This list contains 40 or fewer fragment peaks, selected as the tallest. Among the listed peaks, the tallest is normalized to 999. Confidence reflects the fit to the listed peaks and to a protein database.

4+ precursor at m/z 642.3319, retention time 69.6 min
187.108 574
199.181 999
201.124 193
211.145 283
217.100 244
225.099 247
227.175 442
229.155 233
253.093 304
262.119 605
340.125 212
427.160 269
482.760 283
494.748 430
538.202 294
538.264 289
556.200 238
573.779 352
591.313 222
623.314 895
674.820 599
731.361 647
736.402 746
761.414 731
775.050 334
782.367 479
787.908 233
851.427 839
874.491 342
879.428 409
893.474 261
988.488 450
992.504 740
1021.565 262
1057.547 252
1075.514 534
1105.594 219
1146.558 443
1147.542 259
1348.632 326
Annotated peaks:
y5 623.31
y6 736.40
y7 851.43
y8 988.49
y8++ 494.75
y9 1075.51
y9++ 538.26
y10 1146.56
y10++ 573.78
y12 1348.63
y12++ 674.82
y13++ 731.36
y14++ 787.91
b2 227.18
b7 782.37
b8 879.43
b9 992.50
b10 1105.59
a2 199.18
int. PL 211.15
int. LC 217.10
int. SH 225.10
int. HD 253.09
int. SHD 340.13
int. SSHD 427.16
Sequence: LLESSHDPLILCVASHDIGEYVR
Assignment confidence: 0.99
Next best: none
Monoisotopic mass: 2565.2897 Da; Mass error: +3.4 ppm; Matched intensity: 70%; Cleavages seen: 12 of 22; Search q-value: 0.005; Observed mass: 2565.298 Da; Order not shown by the fragments: E3-D7, C12-V13, G19-R23

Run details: Protease: trypsin. Fragmentation used: HCD.